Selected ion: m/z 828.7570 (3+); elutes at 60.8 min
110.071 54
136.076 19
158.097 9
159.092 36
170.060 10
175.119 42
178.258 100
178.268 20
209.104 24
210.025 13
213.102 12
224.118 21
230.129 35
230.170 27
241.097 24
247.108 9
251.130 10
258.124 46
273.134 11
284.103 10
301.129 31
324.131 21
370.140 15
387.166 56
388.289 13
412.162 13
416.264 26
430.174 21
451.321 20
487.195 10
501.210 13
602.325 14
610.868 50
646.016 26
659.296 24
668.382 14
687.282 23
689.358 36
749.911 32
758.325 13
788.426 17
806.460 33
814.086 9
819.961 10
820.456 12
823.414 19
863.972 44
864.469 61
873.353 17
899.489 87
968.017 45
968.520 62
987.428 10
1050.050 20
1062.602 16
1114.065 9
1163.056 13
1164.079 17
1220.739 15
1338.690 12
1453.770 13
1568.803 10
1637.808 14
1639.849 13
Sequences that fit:
1. WAEYHADIYDK(+304.21)VSGELQR	very high
Modified residues: a TMTpro tag on K11
Chemical formula: C106[13C]7H167N27[15N]2O34
Calculated monoisotopic mass: 2483.2406 Da
Bond coverage: 14 of 17
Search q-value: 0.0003
From protein: 14 kDa phosphohistidine phosphatase (Phpt1, Q9DAK9)
Neutral mass: 2483.249 Da
Fragment ions: [(899.489, "y13^2"), (968.520, "y14^2 isotope"), (864.469, "y12^2 isotope"), (387.166, "b3"), (110.071, "immonium H"), (610.868, "y8^2"), (258.124, "b2"), (968.017, "y14^2"), (863.972, "y12^2"), (175.119, "y1"), (159.092, "immonium W"), (689.358, "y6"), (230.129, "a2"), (806.460, "y11^2"), (749.911, "y10^2"), (301.129, "int. YH"), (416.264, "y3"), (209.104, "int. HA"), (430.174, "int. EYH"), (324.131, "int. HAD"), (136.076, "immonium Y"), (788.426, "y7"), (873.353, "b7"), (1220.739, "y8"), (602.325, "y5"), (668.382, "y9^2"), (412.162, "int. EYH-H2O"), (501.210, "int. AEYH"), (758.325, "b6"), (273.134, "int. YH-CO"), (487.195, "int. YHAD"), (1114.065, "y16^2")]

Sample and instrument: Origin (species): Mus musculus. Experimental condition: material: heart. The proteins had been digested by trypsin. Run on Orbitrap Fusion Lumos, fragmented with HCD.